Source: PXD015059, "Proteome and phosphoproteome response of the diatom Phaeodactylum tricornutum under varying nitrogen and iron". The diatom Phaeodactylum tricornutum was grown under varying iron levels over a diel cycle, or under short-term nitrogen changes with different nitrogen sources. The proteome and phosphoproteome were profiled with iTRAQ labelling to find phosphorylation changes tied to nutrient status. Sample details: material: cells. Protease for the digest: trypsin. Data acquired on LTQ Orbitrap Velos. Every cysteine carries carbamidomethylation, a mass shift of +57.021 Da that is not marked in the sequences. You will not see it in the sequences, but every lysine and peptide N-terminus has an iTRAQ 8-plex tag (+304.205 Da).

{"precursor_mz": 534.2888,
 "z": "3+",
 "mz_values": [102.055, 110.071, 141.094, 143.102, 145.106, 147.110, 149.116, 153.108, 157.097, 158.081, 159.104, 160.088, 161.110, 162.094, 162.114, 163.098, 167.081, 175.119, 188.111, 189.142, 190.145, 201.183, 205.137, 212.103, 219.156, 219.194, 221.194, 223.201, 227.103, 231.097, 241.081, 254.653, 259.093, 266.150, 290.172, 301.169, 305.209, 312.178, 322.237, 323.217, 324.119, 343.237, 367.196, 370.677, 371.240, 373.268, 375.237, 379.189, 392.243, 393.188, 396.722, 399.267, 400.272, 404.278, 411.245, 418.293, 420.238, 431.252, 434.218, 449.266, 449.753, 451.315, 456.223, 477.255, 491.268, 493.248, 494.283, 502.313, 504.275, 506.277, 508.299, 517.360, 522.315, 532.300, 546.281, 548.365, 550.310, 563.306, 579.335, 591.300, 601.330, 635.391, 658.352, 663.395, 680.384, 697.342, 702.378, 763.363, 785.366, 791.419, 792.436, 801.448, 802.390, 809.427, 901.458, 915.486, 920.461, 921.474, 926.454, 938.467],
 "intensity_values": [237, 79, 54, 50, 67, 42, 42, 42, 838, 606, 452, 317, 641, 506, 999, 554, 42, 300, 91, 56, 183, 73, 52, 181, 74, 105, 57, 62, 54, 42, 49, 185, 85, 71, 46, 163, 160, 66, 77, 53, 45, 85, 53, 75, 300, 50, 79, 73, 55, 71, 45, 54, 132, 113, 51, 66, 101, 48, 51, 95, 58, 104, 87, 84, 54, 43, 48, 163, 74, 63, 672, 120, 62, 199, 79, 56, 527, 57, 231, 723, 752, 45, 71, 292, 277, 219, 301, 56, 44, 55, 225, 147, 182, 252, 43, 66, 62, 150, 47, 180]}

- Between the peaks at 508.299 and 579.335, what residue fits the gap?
  gap=71.036; residue=alanine (A); residue mass=71.037

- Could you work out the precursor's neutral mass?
  First m/z − 1.00728, then × 3: 1599.845 Da.

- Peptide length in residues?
  The peptide is 12 residues long.

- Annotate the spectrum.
  102.06: Imm-E, 110.07: Imm-H, 175.12: y1, 254.65: y4^2+, 290.17: y5^2+, 312.18: y2, 392.24: b1, 411.25: y3, 431.25: b2-H2O, 449.27: b2, 491.27: y4-NH3, 508.30: y4, 522.32: a3, 532.30: b3-H2O, 550.31: b3, 579.34: y5, 663.40: b4, 680.38: y6, 791.42: y7-H2O, 792.44: b5, 809.43: y7, 920.46: y8-H2O, 921.47: b6, 938.47: y8

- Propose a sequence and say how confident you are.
  1. SGTIEETAPVHR [confident]